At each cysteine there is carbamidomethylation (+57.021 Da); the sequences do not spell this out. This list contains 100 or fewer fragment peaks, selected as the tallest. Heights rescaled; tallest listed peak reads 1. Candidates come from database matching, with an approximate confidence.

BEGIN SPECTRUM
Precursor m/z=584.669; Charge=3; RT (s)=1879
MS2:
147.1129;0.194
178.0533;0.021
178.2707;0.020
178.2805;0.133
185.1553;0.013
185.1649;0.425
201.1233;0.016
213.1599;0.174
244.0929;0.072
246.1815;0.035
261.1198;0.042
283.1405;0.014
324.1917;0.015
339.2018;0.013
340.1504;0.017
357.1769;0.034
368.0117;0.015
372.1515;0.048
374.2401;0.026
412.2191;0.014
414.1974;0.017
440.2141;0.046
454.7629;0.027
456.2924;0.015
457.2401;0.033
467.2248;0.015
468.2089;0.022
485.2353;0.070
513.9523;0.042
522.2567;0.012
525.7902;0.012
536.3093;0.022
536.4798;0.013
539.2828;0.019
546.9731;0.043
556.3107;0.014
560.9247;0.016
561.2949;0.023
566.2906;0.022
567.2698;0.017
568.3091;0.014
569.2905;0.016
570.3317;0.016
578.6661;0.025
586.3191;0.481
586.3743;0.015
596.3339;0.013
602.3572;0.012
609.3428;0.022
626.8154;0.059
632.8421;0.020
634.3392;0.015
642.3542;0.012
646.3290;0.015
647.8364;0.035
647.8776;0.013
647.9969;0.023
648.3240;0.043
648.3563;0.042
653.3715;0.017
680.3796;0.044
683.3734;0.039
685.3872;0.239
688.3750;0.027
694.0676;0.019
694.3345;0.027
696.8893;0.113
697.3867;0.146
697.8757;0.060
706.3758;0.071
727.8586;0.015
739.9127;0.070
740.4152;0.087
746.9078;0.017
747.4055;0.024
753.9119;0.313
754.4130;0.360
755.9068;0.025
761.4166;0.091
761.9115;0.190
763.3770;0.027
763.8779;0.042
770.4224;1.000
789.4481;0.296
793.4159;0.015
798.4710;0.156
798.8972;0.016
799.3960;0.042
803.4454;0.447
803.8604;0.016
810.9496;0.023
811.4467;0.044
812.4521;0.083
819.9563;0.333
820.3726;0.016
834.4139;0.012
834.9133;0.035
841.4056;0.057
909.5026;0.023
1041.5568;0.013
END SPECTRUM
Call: IVFSVRNTGSRAAFVK
Estimated probability: 0.99
Bonds covered: 9 of 15
Protein's organism: Homo sapiens
Measured neutral mass: 1750.985 Da
Order not fixed by the main ion series: V5-R6, N7-R11
Labelled peaks: 147.1129 -> y1+; 246.1815 -> y2+; 525.7902 -> y10++; 653.3715 -> y12++; 696.8893 -> y13++; 770.4224 -> y14++; 513.9523 -> y14+++; 819.9563 -> y15++; 546.9731 -> y15+++; 213.1599 -> b2+; 609.3428 -> b11++; 680.3796 -> b13++; 753.9119 -> b14++; 803.4454 -> b15++; 688.3750 -> y13-NH3++; 761.9115 -> y14-NH3++; 810.9496 -> y15-H2O++; 811.4467 -> y15-NH3++; 798.4710 -> b7-H2O+; 185.1649 -> a2+; 578.6661 -> p-H2O+++; 697.3867 -> y13++ 13C; 754.4130 -> b14++ 13C

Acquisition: Species in the dataset: Homo sapiens and Mus musculus. The sample: genotype: JMJD5 wild type. Enzyme used for proteolysis: trypsin. Peptides were fragmented with HCD and the spectra were recorded on Orbitrap Fusion Lumos.